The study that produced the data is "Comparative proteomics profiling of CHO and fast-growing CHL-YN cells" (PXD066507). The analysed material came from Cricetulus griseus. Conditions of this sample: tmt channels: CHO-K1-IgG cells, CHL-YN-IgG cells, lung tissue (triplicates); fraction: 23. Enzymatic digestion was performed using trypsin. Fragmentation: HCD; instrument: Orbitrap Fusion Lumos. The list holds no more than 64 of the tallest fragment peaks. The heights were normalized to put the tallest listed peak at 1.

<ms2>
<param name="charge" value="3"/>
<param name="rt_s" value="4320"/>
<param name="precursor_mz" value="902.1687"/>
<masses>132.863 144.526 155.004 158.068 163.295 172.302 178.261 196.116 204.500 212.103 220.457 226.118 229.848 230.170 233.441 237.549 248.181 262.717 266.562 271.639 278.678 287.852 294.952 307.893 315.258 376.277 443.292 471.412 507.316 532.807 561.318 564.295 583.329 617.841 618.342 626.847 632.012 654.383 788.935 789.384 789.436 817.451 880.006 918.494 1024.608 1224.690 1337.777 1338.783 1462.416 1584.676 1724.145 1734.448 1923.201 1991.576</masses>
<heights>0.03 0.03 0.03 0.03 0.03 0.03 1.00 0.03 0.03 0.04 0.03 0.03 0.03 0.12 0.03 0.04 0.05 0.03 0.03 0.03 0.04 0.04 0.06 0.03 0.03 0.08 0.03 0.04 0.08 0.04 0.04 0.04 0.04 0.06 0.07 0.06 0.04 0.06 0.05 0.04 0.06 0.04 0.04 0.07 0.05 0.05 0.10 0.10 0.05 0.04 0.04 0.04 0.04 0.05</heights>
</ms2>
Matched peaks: 376.277 is y(1), 507.316 is y(2), 654.383 is y(3), 817.451 is y(4), 918.494 is y(5), 532.807 is b(8)++, 583.329 is b(9)++, 626.847 is b(10)++, 788.935 is b(13)++, 617.841 is b(10)-H2O++, 230.170 is tag ion, 618.342 is b(10)-H2O++ iso1, 789.436 is b(13)++ iso1
First choice: [TMT6plex]-RTPAPSPQTSLPNPITYFMK[TMT6plex]
Match probability: 0.90
Not ruled out: none
Mods: a TMT 6/10/11-plex tag on the N-terminus and a TMT 6/10/11-plex tag on K20 | Theoretical neutral mass: 2703.4824 Da | Explained intensity: 25% | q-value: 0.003 | Organism: Cricetulus griseus | Precursor neutral mass: 2703.484 Da